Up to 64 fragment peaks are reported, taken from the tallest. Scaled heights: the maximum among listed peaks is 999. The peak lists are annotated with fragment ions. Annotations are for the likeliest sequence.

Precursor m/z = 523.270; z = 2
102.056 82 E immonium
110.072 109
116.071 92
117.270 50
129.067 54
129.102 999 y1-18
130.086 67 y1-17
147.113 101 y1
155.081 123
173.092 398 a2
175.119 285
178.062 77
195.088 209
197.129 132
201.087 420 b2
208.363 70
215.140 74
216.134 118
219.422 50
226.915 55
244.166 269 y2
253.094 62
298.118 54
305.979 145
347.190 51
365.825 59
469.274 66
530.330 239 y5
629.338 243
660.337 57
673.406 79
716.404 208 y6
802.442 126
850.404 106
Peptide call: AEEWASKPK (0.98)
Mods: none; Molecular formula: C47H72N12O15; Theoretical neutral mass: 1044.5240 Da; Bond coverage: 5 of 8; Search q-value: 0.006; Taxon: Homo sapiens; Order not fixed by the main ion series: A1-E2, A5-K7

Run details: Material from Homo sapiens was analysed. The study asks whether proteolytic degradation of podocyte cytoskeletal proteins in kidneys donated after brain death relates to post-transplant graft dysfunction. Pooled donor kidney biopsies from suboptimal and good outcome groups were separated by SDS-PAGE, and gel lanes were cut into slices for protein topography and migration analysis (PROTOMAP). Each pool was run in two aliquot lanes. Sample details: run type: fraction series; material: kidney cortex biopsy, pooled; fraction: gel slice 08. Enzyme used for proteolysis: trypsin. Instrument used: Q Exactive HF.